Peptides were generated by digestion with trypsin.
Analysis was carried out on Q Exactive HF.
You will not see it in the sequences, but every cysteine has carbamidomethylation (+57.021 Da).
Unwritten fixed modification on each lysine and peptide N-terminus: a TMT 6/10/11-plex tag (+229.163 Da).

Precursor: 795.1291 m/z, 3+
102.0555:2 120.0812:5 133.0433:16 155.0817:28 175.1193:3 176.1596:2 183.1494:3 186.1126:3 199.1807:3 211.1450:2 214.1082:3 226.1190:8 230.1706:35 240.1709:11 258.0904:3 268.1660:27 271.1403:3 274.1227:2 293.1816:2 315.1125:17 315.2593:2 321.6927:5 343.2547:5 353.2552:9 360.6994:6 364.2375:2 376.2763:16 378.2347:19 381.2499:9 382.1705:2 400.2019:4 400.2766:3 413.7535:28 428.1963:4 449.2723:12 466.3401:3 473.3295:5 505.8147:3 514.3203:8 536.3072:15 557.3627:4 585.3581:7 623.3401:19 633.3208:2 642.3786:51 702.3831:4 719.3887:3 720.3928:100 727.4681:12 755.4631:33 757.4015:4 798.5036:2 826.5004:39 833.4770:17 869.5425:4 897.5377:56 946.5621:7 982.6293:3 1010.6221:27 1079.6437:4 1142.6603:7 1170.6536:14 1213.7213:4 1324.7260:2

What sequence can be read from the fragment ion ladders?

For the precursor at m/z 795.1291 in charge state 3+, the neutral mass is 2382.365 Da.

For the y series, read from the C-terminus and start from water plus a proton (19.018):
y1 376.2763: +357.2585 = K(+229.16)
y2 536.3072: +160.0309 = C(+57.02)
y3 623.3401: +87.0329 = S
y4 720.3928: +97.0527 = P
y5 833.4770: +113.0842 = L/I
y6 946.5621: +113.0851 = L/I
y 1213.7213: +267.1592 = a stretch that the mass alone does not identify
The last y ion falls 1169.65 short of MH+, which corresponds to a stretch that the mass alone does not identify

b series, N-terminal residue first, counted from a proton (1.007):
b1 343.2547: +342.2474 = L/I with the terminal +229.16
b2 400.2766: +57.0219 = G
b3 514.3203: +114.0437 = N
b4 585.3581: +71.0378 = A
b5 642.3786: +57.0205 = G
b6 755.4631: +113.0845 = L/I
b7 826.5004: +71.0373 = A
b8 897.5377: +71.0373 = A
b9 1010.6221: +113.0844 = L/I
b10 1170.6536: +160.0315 = C(+57.02)
b12 1324.7260: +154.0724 = a gap (could be G + P, in either order)

The complement of y 946.5621 lies 113.09 from b 1324.7260: L/I

Reading, N- to C-terminus: LGNAGLAALC[154.0724]LLLPSCK (unresolved stretches are given as masses). L stands for leucine or isoleucine, which have the same mass.

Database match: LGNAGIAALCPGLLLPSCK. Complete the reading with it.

PG weighs 154.074, for the gap of 154.0724.
Whole peptide: calculated 2382.353 Da, measured 2382.365.

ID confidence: 99%
Peak annotations:
mz,ion
376.2763,y1
536.3072,y2
623.3401,y3
720.3928,y4
360.6994,y4^2
833.4770,y5
946.5621,y6
1213.7213,y9
343.2547,b1
400.2766,b2
514.3203,b3
585.3581,b4
642.3786,b5
755.4631,b6
826.5004,b7
897.5377,b8
1010.6221,b9
1170.6536,b10
1324.7260,b12
702.3831,y4-H2O
315.2593,a1
557.3627,a4
727.4681,a6
798.5036,a7
869.5425,a8
982.6293,a9
1142.6603,a10
155.0817,internal-PG
183.1494,internal-LP-CO
211.1450,internal-LP
258.0904,internal-CP
268.1660,internal-PGL
274.1227,internal-LC
315.1125,internal-CPG
381.2499,internal-PGLL
428.1963,internal-LCPG
133.0433,Imm-C(cam)
230.1706,intact tag